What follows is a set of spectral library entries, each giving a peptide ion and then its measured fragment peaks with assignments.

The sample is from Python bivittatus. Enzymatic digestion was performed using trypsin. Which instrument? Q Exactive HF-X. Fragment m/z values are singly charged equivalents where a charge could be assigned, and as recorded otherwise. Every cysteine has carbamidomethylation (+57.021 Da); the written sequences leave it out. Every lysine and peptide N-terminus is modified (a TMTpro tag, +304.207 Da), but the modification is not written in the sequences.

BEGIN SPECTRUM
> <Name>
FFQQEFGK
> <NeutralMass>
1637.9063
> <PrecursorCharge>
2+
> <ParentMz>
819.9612
m/z	intensité	attribution
110.0717	23
120.0810	17	imm. F
136.0757	12
173.1497	5
175.1190	10
230.1703	44
232.1769	13
233.1803	21
305.2146	44	whole tag
323.2251	23
388.2880	14
390.3042	6
404.2834	5
418.2260	6
418.2988	15
424.2882	23	a1
434.2577	5
451.3199	46	y1
452.2833	52	b1
508.3419	33	y2
534.3574	5
547.3419	8
552.3692	5
571.3568	8	a2
599.3519	23	b2
606.3428	14
616.3778	5
655.4104	31	y3
699.4149	6	a3
727.4103	27	b3
733.4057	11
744.4327	6
747.3834	14
758.5101	5
784.4534	21	y4
855.4670	9	b4
856.4724	14
895.4886	10	y5-NH3
913.5156	11
984.5101	11	b5
985.5139	20
1023.5440	9	y6-NH3
1040.5687	8	y6
1104.5867	6
1132.5842	16
1187.6420	14	y7
1189.5916	6
1206.6171	6
1335.7078	8
1344.7852	8
1396.7491	15
1401.7632	11
1407.7402	8
1410.7527	7
1461.7509	18
1466.7719	19
1478.7777	66
1483.7948	100
1557.8853	64
1621.8867	20
1639.9153	82
1727.0072	8
2299.2727	12
2303.2913	32
END SPECTRUM
Assignment confidence: secure

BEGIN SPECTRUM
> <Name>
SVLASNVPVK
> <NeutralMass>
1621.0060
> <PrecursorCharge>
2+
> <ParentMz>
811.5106
m/z	intensité	attribution
110.0716	1
169.1333	1
179.1695	1
202.0822	1	internal-SN
230.1701	14
232.1767	3
233.1801	7
291.1838	1
305.2141	12	whole tag
323.2241	3
364.2514	3	a1
372.1874	1	internal-ASNV
374.2358	2
388.2884	4
392.2463	26	b1
415.2680	1
418.2785	1
451.3199	40	y1
463.3198	6	a2
473.3048	4	b2-H2O
485.2725	1
486.3049	1
487.3054	4
490.3119	2
491.3152	29	b2
534.3220	1
550.3885	3	y2
560.3737	2
576.4039	4	a3
604.3989	28	b3
619.4104	1
620.4138	2
629.4310	2	y3-H2O
646.4377	2
647.4412	100	y3
661.4565	3
675.4361	24	b4
734.4725	2	a5
744.4573	3	b5-H2O
746.5096	10	y4
762.4678	10	b5
787.4500	2
790.4598	2
802.5071	1	p-H2O^2
848.5168	6	a6
858.5002	10	b6-H2O
860.5540	3	y5
876.5109	40	b6
930.5584	1	y6-NH3
931.5911	2
947.5842	18	y6
957.5660	2	b7-H2O
975.5793	41	b7
1018.6216	6	y7
1131.7046	4	y8
1171.7008	4	b9
1317.8087	2
1392.8510	2
1443.8593	3
1447.8726	2
1460.8757	16
1464.8882	19
1604.9908	4
1622.0166	36	p
END SPECTRUM
Assignment confidence: secure

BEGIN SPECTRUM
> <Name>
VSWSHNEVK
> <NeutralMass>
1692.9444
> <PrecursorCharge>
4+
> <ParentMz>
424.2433
m/z	intensité	attribution
110.0716	69	imm. H
136.0757	8
159.0917	22	imm. W
170.0600	4
175.1190	4
197.1032	4	internal-SH-CO
207.0875	3	internal-SH-H2O
223.1553	10
225.0982	14	internal-SH
230.1703	10
230.2211	6
232.1635	3
233.1803	4
244.0926	4	internal-NE
248.1938	3
251.1503	3
252.1091	10	internal-HN
264.1523	11
305.2142	18	whole tag
320.2252	27
323.2249	66
339.1411	4	internal-SHN
350.2357	3
363.1409	4	internal-HNE-H2O
364.2514	46
381.1513	4	internal-HNE
388.2879	11
390.3037	3
395.2485	7
420.2414	25
442.2729	5
450.3168	3
451.3199	100	y1
468.1840	6	internal-SHNE
475.3199	3
491.3151	7	b2
550.2767	4
550.3325	3
550.3885	15	y2
578.3262	5
598.3182	6
647.3462	3
661.4194	4	y3-H2O
665.3578	11
679.4310	9	y3
764.4265	7	b4
774.4206	6
793.4741	14	y4
802.4157	7
855.4789	4
873.4897	13	a5
883.4742	5	b5-H2O
888.4626	3
901.4841	9	b5
916.4592	11
930.5318	10	y5
970.5052	7
987.5334	5	a6
1015.5278	21	b6
1017.5075	5
1017.5640	3	y6
1045.5018	11
1116.5758	5	a7
1144.5703	14	b7
END SPECTRUM
Assignment confidence: secure

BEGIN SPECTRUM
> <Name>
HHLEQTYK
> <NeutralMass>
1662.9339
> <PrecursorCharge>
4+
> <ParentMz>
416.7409
m/z	intensité	attribution
110.0717	40	imm. H
119.0495	11
136.0758	100	imm. Y
150.0549	2
162.0916	1
167.0817	4
174.0914	2
175.1191	4
185.0920	3
202.0864	6
207.6430	14
209.6513	2
212.1030	3
221.6404	11	b1^2
223.1554	2	internal-HL-CO
230.1703	4
233.1803	2
237.1235	2
240.0980	2
243.1340	3	internal-LE
251.1503	5	internal-HL
265.1566	3
279.1581	5
296.1244	2
305.2145	15	whole tag
323.1349	2
335.5247	2
341.1454	2
362.1827	2	internal-HLE-H2O
380.1934	1	internal-HLE
381.2146	1
388.2879	5
401.2874	3
402.2278	2	b4-H2O^2
410.7430	2
414.2787	8	a1
442.2736	47	b1
450.3169	2
451.3201	84	y1
461.3033	2
466.2571	2	b5-H2O^2
502.7833	1
516.3138	1
551.3373	19	a2
579.3322	73	b2
585.3365	5
591.2895	1
614.3835	12	y2
664.4211	13	a3
692.4161	31	b3
700.3621	2
793.4640	5	a4
803.4487	1	b4-H2O
821.4586	51	b4
838.4852	11
921.5223	6	a5
949.5177	26	b5
969.5254	2
987.5328	9
1005.5384	4
1014.5400	2
1022.5703	1	a6
1032.5544	20	b6-H2O
1050.5645	3	b6
END SPECTRUM
Assignment confidence: secure